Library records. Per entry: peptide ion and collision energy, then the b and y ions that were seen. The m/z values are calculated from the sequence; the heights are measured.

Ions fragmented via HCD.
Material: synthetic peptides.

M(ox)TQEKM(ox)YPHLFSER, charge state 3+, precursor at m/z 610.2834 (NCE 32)
mz: 175.12, int: 333 (y1)
mz: 249.09, int: 198 (b2)
mz: 304.16, int: 28 (y2)
mz: 326.18, int: 14 (y5++)
mz: 377.15, int: 90 (b3)
mz: 391.19, int: 181 (y3)
mz: 394.71, int: 242 (y6++)
mz: 443.23, int: 374 (y7++)
mz: 506.19, int: 65 (b4)
mz: 524.76, int: 103 (y8++)
mz: 538.26, int: 933 (y4)
mz: 589.75, int: 134 (b9++)
mz: 598.28, int: 245 (y9++)
mz: 634.29, int: 63 (b5)
mz: 646.29, int: 37 (b10++)
mz: 651.35, int: 999 (y5)
mz: 662.33, int: 288 (y10++)
mz: 726.85, int: 234 (y11++)
mz: 763.34, int: 17 (b12++)
mz: 781.32, int: 66 (b6)
mz: 788.40, int: 370 (y6)
mz: 790.88, int: 127 (y12++)
mz: 827.87, int: 21 (b13++)
mz: 841.40, int: 79 (y13++)
mz: 885.46, int: 727 (y7)
mz: 944.39, int: 64 (b7)
mz: 1048.52, int: 202 (y8)
mz: 1195.56, int: 58 (y9)
mz: 1323.65, int: 17 (y10)

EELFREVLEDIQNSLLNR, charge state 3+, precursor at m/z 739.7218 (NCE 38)
mz: 175.12, int: 370 (y1)
mz: 259.09, int: 191 (b2)
mz: 289.16, int: 247 (y2)
mz: 372.18, int: 61 (b3)
mz: 402.25, int: 414 (y3)
mz: 452.23, int: 12 (b7++)
mz: 515.33, int: 284 (y4)
mz: 602.36, int: 473 (y5)
mz: 630.81, int: 9 (b10++)
mz: 675.35, int: 110 (b5)
mz: 716.40, int: 918 (y6)
mz: 804.39, int: 196 (b6)
mz: 844.46, int: 635 (y7)
mz: 903.46, int: 269 (b7)
mz: 923.49, int: 53 (y15++)
mz: 957.55, int: 132 (y8)
mz: 980.04, int: 65 (y16++)
mz: 1016.54, int: 156 (b8)
mz: 1072.57, int: 130 (y9)
mz: 1145.58, int: 164 (b9)
mz: 1201.62, int: 61 (y10)
mz: 1260.61, int: 999 (b10)
mz: 1314.70, int: 28 (y11)
mz: 1373.69, int: 62 (b11)
mz: 1501.75, int: 15 (b12)

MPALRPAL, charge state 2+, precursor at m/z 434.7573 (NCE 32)
mz: 132.10, int: 489 (y1)
mz: 203.14, int: 162 (y2)
mz: 229.10, int: 26 (b2)
mz: 300.14, int: 44 (b3)
mz: 300.19, int: 80 (y3)
mz: 369.24, int: 639 (y7++)
mz: 456.29, int: 90 (y4)
mz: 569.38, int: 392 (y5)
mz: 640.41, int: 951 (y6)
mz: 666.38, int: 42 (b6)
mz: 737.47, int: 999 (y7)

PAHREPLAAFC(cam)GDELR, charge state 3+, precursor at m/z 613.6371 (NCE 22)
mz: 169.10, int: 71 (b2)
mz: 175.12, int: 46 (y1)
mz: 288.20, int: 127 (y2)
mz: 296.15, int: 33 (b5++)
mz: 306.16, int: 29 (b3)
mz: 344.68, int: 31 (b6++)
mz: 375.17, int: 178 (y6++)
mz: 401.22, int: 336 (b7++)
mz: 417.25, int: 60 (y3)
mz: 436.74, int: 509 (b8++)
mz: 448.70, int: 375 (y7++)
mz: 462.26, int: 43 (b4)
mz: 472.26, int: 999 (b9++)
mz: 484.22, int: 135 (y8++)
mz: 519.74, int: 74 (y9++)
mz: 545.79, int: 618 (b10++)
mz: 576.28, int: 64 (y10++)
mz: 589.29, int: 472 (y5)
mz: 591.30, int: 92 (b5)
mz: 624.81, int: 64 (y11++)
mz: 625.81, int: 448 (b11++)
mz: 654.32, int: 54 (b12++)
mz: 711.83, int: 76 (b13++)
mz: 749.32, int: 469 (y6)
mz: 767.38, int: 62 (y13++)
mz: 776.35, int: 142 (b14++)
mz: 801.44, int: 65 (b7)
mz: 832.90, int: 50 (b15++)
mz: 835.91, int: 189 (y14++)
mz: 871.43, int: 67 (y15++)
mz: 872.47, int: 159 (b8)
mz: 896.39, int: 296 (y7)
mz: 943.51, int: 175 (b9)
mz: 967.43, int: 189 (y8)
mz: 1038.47, int: 95 (y9)
mz: 1090.58, int: 58 (b10)

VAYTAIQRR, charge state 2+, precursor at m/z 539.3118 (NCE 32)
mz: 171.11, int: 759 (b2)
mz: 175.12, int: 999 (y1)
mz: 286.68, int: 39 (y4++)
mz: 322.20, int: 114 (y5++)
mz: 331.22, int: 60 (y2)
mz: 334.18, int: 210 (b3)
mz: 372.73, int: 218 (y6++)
mz: 435.22, int: 106 (b4)
mz: 452.26, int: 38 (b8++)
mz: 454.26, int: 826 (y7++)
mz: 459.28, int: 122 (y3)
mz: 489.78, int: 890 (y8++)
mz: 506.26, int: 117 (b5)
mz: 572.36, int: 149 (y4)
mz: 619.34, int: 35 (b6)
mz: 643.40, int: 226 (y5)
mz: 744.45, int: 269 (y6)
mz: 903.50, int: 388 (b8)
mz: 907.51, int: 160 (y7)
mz: 978.55, int: 80 (y8)

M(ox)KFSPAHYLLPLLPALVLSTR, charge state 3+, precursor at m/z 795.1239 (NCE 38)
mz: 175.12, int: 99 (y1)
mz: 276.14, int: 59 (b2)
mz: 276.17, int: 21 (y2)
mz: 363.20, int: 56 (y3)
mz: 408.20, int: 504 (b7++)
mz: 423.21, int: 45 (b3)
mz: 428.77, int: 66 (y8++)
mz: 489.73, int: 331 (b8++)
mz: 510.24, int: 27 (b4)
mz: 546.27, int: 163 (b9++)
mz: 575.35, int: 137 (y5)
mz: 602.81, int: 71 (b10++)
mz: 651.34, int: 62 (b11++)
mz: 678.33, int: 160 (b6)
mz: 688.44, int: 158 (y6)
mz: 707.88, int: 19 (b12++)
mz: 759.47, int: 159 (y7)
mz: 815.39, int: 72 (b7)
mz: 856.53, int: 999 (y8)
mz: 969.61, int: 127 (y9)
mz: 978.45, int: 29 (b8)
mz: 1082.69, int: 63 (y10)
mz: 1091.53, int: 35 (b9)
mz: 1179.75, int: 594 (y11)
mz: 1204.62, int: 72 (b10)
mz: 1292.83, int: 78 (y12)
mz: 1405.91, int: 43 (y13)
mz: 1527.84, int: 14 (b13)

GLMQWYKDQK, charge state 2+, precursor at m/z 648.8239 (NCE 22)
mz: 147.11, int: 166 (y1)
mz: 171.11, int: 75 (b2)
mz: 275.17, int: 957 (y2)
mz: 302.15, int: 104 (b3)
mz: 390.20, int: 183 (y3)
mz: 430.21, int: 116 (b4)
mz: 498.25, int: 202 (y7++)
mz: 518.29, int: 125 (y4)
mz: 563.77, int: 571 (y8++)
mz: 575.77, int: 27 (b9++)
mz: 616.29, int: 141 (b5)
mz: 620.31, int: 54 (y9++)
mz: 681.36, int: 299 (y5)
mz: 779.35, int: 88 (b6)
mz: 867.44, int: 391 (y6)
mz: 907.45, int: 45 (b7)
mz: 995.49, int: 209 (y7)
mz: 1022.48, int: 999 (b8)
mz: 1126.54, int: 77 (y8)
mz: 1150.54, int: 161 (b9)

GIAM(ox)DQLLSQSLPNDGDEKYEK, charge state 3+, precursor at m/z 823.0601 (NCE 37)
mz: 147.11, int: 224 (y1)
mz: 171.11, int: 527 (b2)
mz: 242.15, int: 353 (b3)
mz: 276.16, int: 129 (y2)
mz: 389.19, int: 78 (b4)
mz: 439.22, int: 255 (y3)
mz: 504.21, int: 201 (b5)
mz: 567.31, int: 257 (y4)
mz: 597.77, int: 249 (y10++)
mz: 632.27, int: 96 (b6)
mz: 654.31, int: 43 (y11++)
mz: 696.36, int: 292 (y5)
mz: 745.35, int: 237 (b7)
mz: 858.44, int: 50 (b8)
mz: 868.40, int: 351 (y7)
mz: 945.47, int: 49 (b9)
mz: 983.43, int: 185 (y8)
mz: 1097.47, int: 169 (y9)
mz: 1194.53, int: 999 (y10)
mz: 1307.61, int: 83 (y11)
mz: 1394.64, int: 95 (y12)
mz: 1609.73, int: 62 (y14)

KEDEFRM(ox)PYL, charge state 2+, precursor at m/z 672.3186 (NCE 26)
mz: 132.10, int: 17 (y1)
mz: 258.14, int: 117 (b2)
mz: 295.17, int: 42 (y2)
mz: 373.17, int: 215 (b3)
mz: 392.22, int: 299 (y3)
mz: 476.71, int: 107 (b7++)
mz: 502.21, int: 90 (b4)
mz: 525.24, int: 104 (b8++)
mz: 539.25, int: 78 (y4)
mz: 606.77, int: 999 (b9++)
mz: 695.35, int: 119 (y5)
mz: 805.38, int: 113 (b6)
mz: 842.42, int: 274 (y6)
mz: 952.42, int: 250 (b7)
mz: 971.47, int: 252 (y7)
mz: 1086.49, int: 661 (y8)
mz: 1215.54, int: 659 (y9)

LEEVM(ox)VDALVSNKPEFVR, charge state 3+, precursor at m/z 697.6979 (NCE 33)
mz: 175.12, int: 188 (y1)
mz: 243.13, int: 999 (b2)
mz: 274.19, int: 36 (y2)
mz: 372.18, int: 174 (b3)
mz: 421.26, int: 56 (y3)
mz: 488.76, int: 43 (y8++)
mz: 538.30, int: 79 (y9++)
mz: 550.30, int: 33 (y4)
mz: 594.84, int: 43 (y10++)
mz: 630.36, int: 122 (y11++)
mz: 647.35, int: 384 (y5)
mz: 687.87, int: 185 (y12++)
mz: 737.41, int: 228 (y13++)
mz: 775.45, int: 51 (y6)
mz: 810.92, int: 209 (y14++)
mz: 860.46, int: 100 (y15++)
mz: 889.49, int: 112 (y7)
mz: 924.98, int: 127 (y16++)
mz: 976.52, int: 352 (y8)
mz: 989.50, int: 80 (y17++)
mz: 1075.59, int: 231 (y9)
mz: 1188.67, int: 113 (y10)
mz: 1259.71, int: 64 (y11)
mz: 1374.74, int: 87 (y12)
mz: 1473.81, int: 42 (y13)